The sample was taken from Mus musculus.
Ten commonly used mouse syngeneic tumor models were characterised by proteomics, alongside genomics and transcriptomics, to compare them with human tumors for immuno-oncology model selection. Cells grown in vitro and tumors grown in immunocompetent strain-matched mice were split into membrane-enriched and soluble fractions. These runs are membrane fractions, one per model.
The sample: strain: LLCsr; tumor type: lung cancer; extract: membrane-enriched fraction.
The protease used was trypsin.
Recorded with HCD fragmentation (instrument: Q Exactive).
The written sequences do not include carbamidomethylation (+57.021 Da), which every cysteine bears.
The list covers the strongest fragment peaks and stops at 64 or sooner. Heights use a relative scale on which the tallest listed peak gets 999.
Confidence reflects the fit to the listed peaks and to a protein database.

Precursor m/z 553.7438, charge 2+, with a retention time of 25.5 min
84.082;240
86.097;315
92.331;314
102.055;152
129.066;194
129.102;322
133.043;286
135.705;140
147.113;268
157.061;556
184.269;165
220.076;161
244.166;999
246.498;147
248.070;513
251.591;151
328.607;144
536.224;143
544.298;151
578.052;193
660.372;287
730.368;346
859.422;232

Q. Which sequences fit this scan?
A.
1. CSEGEGATAPK | very strong, 99%

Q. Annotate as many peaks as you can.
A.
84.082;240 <immonium K-NH3>
86.097;315 <n/a>
92.331;314 <n/a>
102.055;152 <immonium E>
129.066;194 <int. GA>
129.102;322 <y1-H2O>
133.043;286 <a1>
135.705;140 <n/a>
147.113;268 <y1>
157.061;556 <n/a>
184.269;165 <n/a>
220.076;161 <a2>
244.166;999 <y2>
246.498;147 <n/a>
248.070;513 <b2>
251.591;151 <n/a>
328.607;144 <n/a>
536.224;143 <n/a>
544.298;151 <y6>
578.052;193 <n/a>
660.372;287 <n/a>
730.368;346 <y8>
859.422;232 <y9>

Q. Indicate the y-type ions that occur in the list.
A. y1, y2, y6, y8 and y9.